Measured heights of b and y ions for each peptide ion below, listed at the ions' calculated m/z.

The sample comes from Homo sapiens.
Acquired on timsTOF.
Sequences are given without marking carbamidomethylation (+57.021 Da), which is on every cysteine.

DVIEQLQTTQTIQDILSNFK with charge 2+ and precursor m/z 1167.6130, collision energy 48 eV
mz:294.1812 int:694 ann:y2
mz:408.2242 int:918 ann:y3
mz:457.2293 int:521 ann:b4
mz:495.2562 int:1000 ann:y4
mz:585.2878 int:377 ann:b5
mz:608.3402 int:582 ann:y5
mz:698.3719 int:398 ann:b6
mz:826.4305 int:725 ann:b7
mz:1077.5939 int:847 ann:y9
mz:1306.7002 int:684 ann:y11
mz:1407.7478 int:653 ann:y12

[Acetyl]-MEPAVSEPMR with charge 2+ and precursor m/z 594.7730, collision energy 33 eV
mz:303.1009 int:497 ann:b2
mz:306.1594 int:201 ann:y2
mz:400.1537 int:95 ann:b3
mz:403.2122 int:442 ann:y3
mz:471.1908 int:218 ann:b4
mz:532.2548 int:112 ann:y4
mz:570.2592 int:279 ann:b5
mz:619.2868 int:1000 ann:y5
mz:718.3552 int:415 ann:y6
mz:789.3923 int:531 ann:y7
mz:886.4451 int:860 ann:y8
mz:1015.4877 int:119 ann:y9

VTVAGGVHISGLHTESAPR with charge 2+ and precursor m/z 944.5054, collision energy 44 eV
mz:300.1918 int:1000 ann:b3
mz:430.2408 int:512 ann:y4
mz:584.3402 int:537 ann:b7
mz:721.3992 int:364 ann:b8
mz:797.3900 int:604 ann:y7
mz:834.4832 int:405 ann:b9
mz:910.4741 int:479 ann:y8
mz:967.4955 int:355 ann:y9
mz:1054.5276 int:397 ann:y10
mz:1091.6207 int:273 ann:b12
mz:1167.6117 int:496 ann:y11

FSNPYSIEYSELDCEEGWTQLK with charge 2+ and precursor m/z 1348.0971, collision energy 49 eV
mz:388.2554 int:1000 ann:y3
mz:489.3031 int:375 ann:y4
mz:609.2667 int:423 ann:b5
mz:675.3824 int:336 ann:y5
mz:732.4039 int:471 ann:y6
mz:809.3828 int:404 ann:b7
mz:1188.5208 int:461 ann:b10
mz:1507.6733 int:471 ann:y12
mz:1594.7053 int:644 ann:y13

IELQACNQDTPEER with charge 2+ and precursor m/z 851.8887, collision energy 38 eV
mz:243.1339 int:654 ann:b2
mz:304.1616 int:1000 ann:y2
mz:356.2180 int:739 ann:b3
mz:484.2766 int:588 ann:b4
mz:530.2569 int:516 ann:y4
mz:555.3137 int:732 ann:b5
mz:631.3046 int:699 ann:y5
mz:715.3444 int:444 ann:b6
mz:746.3315 int:516 ann:y6
mz:829.3873 int:366 ann:b7
mz:874.3901 int:582 ann:y7
mz:957.4459 int:222 ann:b8
mz:988.4330 int:575 ann:y8
mz:1072.4728 int:216 ann:b9
mz:1148.4636 int:595 ann:y9
mz:1173.5205 int:549 ann:b10
mz:1219.5007 int:412 ann:y10
mz:1347.5593 int:294 ann:y11

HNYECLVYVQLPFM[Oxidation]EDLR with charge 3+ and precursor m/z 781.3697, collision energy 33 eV
mz:288.2030 int:409 ann:y2
mz:352.6265 int:156 ann:b5 2+
mz:403.2299 int:324 ann:y3
mz:409.1685 int:342 ann:b6 2+
mz:415.1725 int:484 ann:b3
mz:458.7027 int:480 ann:b7 2+
mz:462.2182 int:805 ann:y7 2+
mz:518.7603 int:191 ann:y8 2+
mz:540.2344 int:902 ann:b8 2+
mz:544.2150 int:222 ann:b4
mz:582.7896 int:453 ann:y9 2+
mz:589.7686 int:738 ann:b9 2+
mz:632.3237 int:547 ann:y10 2+
mz:653.7979 int:329 ann:b10 2+
mz:679.3079 int:360 ann:y5
mz:704.2457 int:302 ann:b5
mz:710.3399 int:551 ann:b11 2+
mz:713.8554 int:347 ann:y11 2+
mz:763.3896 int:307 ann:y12 2+
mz:817.3298 int:249 ann:b6
mz:826.3763 int:409 ann:y6
mz:916.3982 int:600 ann:b7
mz:923.4291 int:1000 ann:y7
mz:1036.5132 int:187 ann:y8
mz:1079.4615 int:462 ann:b8
mz:1164.5718 int:160 ann:y9
mz:1178.5299 int:320 ann:b9
mz:1263.6401 int:187 ann:y10
mz:1306.5885 int:413 ann:b10
mz:1419.6726 int:418 ann:b11

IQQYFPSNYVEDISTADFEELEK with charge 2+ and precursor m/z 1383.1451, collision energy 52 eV
mz:370.2085 int:435 ann:b3
mz:389.2395 int:545 ann:y3
mz:533.2719 int:584 ann:b4
mz:680.3402 int:1000 ann:b5
mz:909.4200 int:695 ann:y7
mz:978.4680 int:442 ann:b8
mz:980.4571 int:461 ann:y8
mz:1168.5369 int:351 ann:y10
mz:1396.6478 int:344 ann:y12
mz:1597.7533 int:266 ann:b13
mz:1624.7588 int:286 ann:y14

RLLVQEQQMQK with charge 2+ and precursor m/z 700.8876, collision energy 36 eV
mz:275.1714 int:547 ann:y2
mz:406.2119 int:325 ann:y3
mz:482.3449 int:1000 ann:b4
mz:610.4035 int:539 ann:b5
mz:662.3290 int:479 ann:y5
mz:739.4461 int:846 ann:b6
mz:791.3716 int:410 ann:y6
mz:867.5047 int:530 ann:b7
mz:995.5632 int:402 ann:b8
mz:1126.6038 int:444 ann:b9
mz:1131.5826 int:513 ann:y9
mz:1254.6624 int:436 ann:b10

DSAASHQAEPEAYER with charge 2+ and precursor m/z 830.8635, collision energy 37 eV
mz:569.2314 int:967 ann:b6
mz:697.2900 int:467 ann:b7
mz:764.3574 int:878 ann:y6
mz:768.3271 int:378 ann:b8
mz:893.4000 int:411 ann:y7
mz:897.3697 int:867 ann:b9
mz:964.4371 int:411 ann:y8
mz:1092.4956 int:589 ann:y9
mz:1229.5546 int:1000 ann:y10

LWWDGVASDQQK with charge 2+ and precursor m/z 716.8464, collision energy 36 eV
mz:300.1707 int:193 ann:b2
mz:403.2299 int:504 ann:y3
mz:518.2569 int:283 ann:y4
mz:601.2769 int:406 ann:b4
mz:605.2889 int:320 ann:y5
mz:658.2984 int:205 ann:b5
mz:676.3260 int:385 ann:y6
mz:757.3668 int:197 ann:b6
mz:775.3945 int:295 ann:y7
mz:828.4039 int:365 ann:b7
mz:832.4159 int:119 ann:y8
mz:915.4359 int:299 ann:b8
mz:947.4429 int:328 ann:y9
mz:1133.5222 int:1000 ann:y10
mz:1286.5801 int:246 ann:b11

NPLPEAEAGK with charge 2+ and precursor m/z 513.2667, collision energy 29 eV
mz:325.1870 int:784 ann:b3
mz:422.2398 int:327 ann:b4
mz:475.2511 int:307 ann:y5
mz:604.2937 int:512 ann:y6
mz:701.3464 int:1000 ann:y7
mz:751.3621 int:185 ann:b7
mz:822.3992 int:197 ann:b8
mz:879.4207 int:551 ann:b9

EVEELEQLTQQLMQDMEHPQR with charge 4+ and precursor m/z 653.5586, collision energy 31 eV
mz:303.1775 int:708 ann:y2
mz:358.1609 int:599 ann:b3
mz:399.1898 int:512 ann:y6 2+
mz:400.2303 int:914 ann:y3
mz:487.2035 int:260 ann:b4
mz:586.2528 int:662 ann:y9 2+
mz:600.2875 int:465 ann:b5
mz:642.7948 int:567 ann:y10 2+
mz:666.3318 int:740 ann:y5
mz:706.8241 int:858 ann:y11 2+
mz:729.3301 int:480 ann:b6
mz:797.3723 int:283 ann:y6
mz:821.3773 int:1000 ann:y13 2+
mz:912.3992 int:433 ann:y7
mz:970.4728 int:851 ann:b8
mz:1327.6376 int:346 ann:b11

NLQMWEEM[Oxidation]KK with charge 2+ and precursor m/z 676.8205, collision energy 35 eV
mz:356.1928 int:627 ann:b3
mz:487.2333 int:712 ann:b4
mz:551.2858 int:585 ann:y4
mz:866.4077 int:568 ann:y6
mz:997.4482 int:483 ann:y7
mz:1125.5067 int:1000 ann:y8

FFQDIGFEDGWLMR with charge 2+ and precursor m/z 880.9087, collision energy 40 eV
mz:295.1441 int:86 ann:b2
mz:306.1594 int:262 ann:y2
mz:419.2435 int:392 ann:y3
mz:423.2027 int:305 ann:b3
mz:538.2296 int:784 ann:b4
mz:605.3228 int:259 ann:y4
mz:651.3137 int:280 ann:b5
mz:662.3443 int:404 ann:y5
mz:708.3351 int:199 ann:b6
mz:777.3712 int:164 ann:y6
mz:855.4036 int:101 ann:b7
mz:906.4138 int:112 ann:y7
mz:984.4462 int:124 ann:b8
mz:1053.4822 int:326 ann:y8
mz:1099.4731 int:138 ann:b9
mz:1110.5037 int:1000 ann:y9
mz:1156.4945 int:156 ann:b10
mz:1223.5878 int:277 ann:y10
mz:1338.6147 int:98 ann:y11
mz:1466.6732 int:144 ann:y12